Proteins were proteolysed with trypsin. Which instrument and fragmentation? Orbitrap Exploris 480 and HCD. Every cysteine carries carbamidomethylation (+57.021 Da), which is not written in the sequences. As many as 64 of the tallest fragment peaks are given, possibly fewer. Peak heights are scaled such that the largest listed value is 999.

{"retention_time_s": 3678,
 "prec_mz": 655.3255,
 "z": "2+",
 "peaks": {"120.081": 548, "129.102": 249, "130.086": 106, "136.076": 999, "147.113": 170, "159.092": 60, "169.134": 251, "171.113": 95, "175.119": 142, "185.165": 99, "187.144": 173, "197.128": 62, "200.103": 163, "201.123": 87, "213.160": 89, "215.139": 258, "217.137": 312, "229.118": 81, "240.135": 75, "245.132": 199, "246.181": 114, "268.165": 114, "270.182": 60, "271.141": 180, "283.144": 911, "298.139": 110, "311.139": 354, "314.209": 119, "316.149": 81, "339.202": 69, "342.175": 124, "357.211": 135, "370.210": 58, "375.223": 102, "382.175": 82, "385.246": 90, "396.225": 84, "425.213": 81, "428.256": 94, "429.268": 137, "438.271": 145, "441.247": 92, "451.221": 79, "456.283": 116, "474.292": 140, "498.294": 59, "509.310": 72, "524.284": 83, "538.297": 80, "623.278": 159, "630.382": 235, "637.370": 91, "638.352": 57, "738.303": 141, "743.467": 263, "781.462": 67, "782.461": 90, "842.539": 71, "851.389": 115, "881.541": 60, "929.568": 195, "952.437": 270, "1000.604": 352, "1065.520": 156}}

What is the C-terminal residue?
R = arginine.

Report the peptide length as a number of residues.
Peptide length = 11 residues.

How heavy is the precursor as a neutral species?
The calculation (m/z − 1.00728) × 2 returns 1308.636 Da.

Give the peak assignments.
* 175.119 = y1
* 623.278 = y5
* 738.303 = y6
* 851.389 = y7
* 952.437 = y8
* 1065.520 = y9
* 245.132 = b2
* 217.137 = a2
* 120.081 = Imm-F

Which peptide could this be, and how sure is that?
LMITLDGDFER 0.99

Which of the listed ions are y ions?
y1, y5, y6, y7, y8 and y9.

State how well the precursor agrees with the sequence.
That is an error of -1.5 ppm, since the calculated m/z is 655.3265.

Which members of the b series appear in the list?
b2.

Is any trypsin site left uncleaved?
Zero missed sites.